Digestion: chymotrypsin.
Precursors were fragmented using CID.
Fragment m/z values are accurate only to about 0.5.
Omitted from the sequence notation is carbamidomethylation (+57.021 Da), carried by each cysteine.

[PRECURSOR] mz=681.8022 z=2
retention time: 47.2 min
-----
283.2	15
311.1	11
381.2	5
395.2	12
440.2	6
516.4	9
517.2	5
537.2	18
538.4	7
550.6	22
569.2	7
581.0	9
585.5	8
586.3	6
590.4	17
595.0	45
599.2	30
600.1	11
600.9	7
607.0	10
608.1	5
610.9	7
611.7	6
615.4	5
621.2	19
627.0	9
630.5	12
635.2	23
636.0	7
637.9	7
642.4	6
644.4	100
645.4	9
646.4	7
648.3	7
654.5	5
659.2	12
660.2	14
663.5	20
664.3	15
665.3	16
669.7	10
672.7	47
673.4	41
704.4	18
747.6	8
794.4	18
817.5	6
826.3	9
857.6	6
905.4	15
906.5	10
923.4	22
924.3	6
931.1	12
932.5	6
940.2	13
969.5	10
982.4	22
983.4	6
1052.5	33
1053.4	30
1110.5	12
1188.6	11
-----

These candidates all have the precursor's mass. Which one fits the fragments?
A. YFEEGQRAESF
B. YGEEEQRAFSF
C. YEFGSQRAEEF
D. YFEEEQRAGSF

Best fit: D
Count the b and y ions that match: 9 for A, 5 for B, 4 for C and 15 for D.

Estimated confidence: 0.99
Assigned peaks: y4 (381.2) | y5 (537.2) | y6 (665.3) | y7 (794.4) | y8 (923.4) | y9 (1052.5) | b2 (311.1) | b3 (440.2) | b4 (569.2) | b6 (826.3) | b7 (982.4) | b9 (1110.5) | b10^2 (599.2) | y6-NH3 (648.3) | y8-H2O (905.4) | a2 (283.2) | prec-H2O^2 (672.7) | y5 13C (538.4) | y8-H2O 13C (906.5) | y8 13C (924.3) | b7 13C (983.4)